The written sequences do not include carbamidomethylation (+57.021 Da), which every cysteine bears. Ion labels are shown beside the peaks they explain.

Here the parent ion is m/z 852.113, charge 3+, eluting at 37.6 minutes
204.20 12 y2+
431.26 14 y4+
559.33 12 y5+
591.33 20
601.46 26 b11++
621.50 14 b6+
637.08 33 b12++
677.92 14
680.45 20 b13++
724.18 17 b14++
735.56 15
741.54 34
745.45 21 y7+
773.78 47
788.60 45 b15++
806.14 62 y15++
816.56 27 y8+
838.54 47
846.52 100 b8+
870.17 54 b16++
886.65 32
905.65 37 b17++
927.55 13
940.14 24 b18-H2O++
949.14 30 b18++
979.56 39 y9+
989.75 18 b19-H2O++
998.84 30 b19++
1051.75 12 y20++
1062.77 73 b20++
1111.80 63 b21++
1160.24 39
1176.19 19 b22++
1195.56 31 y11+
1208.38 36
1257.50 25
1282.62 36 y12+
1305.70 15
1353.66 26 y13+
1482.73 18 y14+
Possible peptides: {"APKRPAPKPEEASSEYASVQVQGK": 0.99}
Mods: none
Molecular formula: C111H180N32O37
Monoisotopic mass: 2553.3187 Da
Backbone bonds with an ion: 17 of 23
Protein match: Tyrosine-protein phosphatase non-receptor type substrate 1-like (LOC110086039, A0ABM5G532)
Location: 473-496
Species: Pogona vitticeps
Neutral mass: 2553.317 Da

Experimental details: The sample was prepared from Pogona vitticeps. Proteins were digested with trypsin. Mass spectrometer: Orbitrap Fusion Lumos. Fragment tolerance: 0.5 m/z.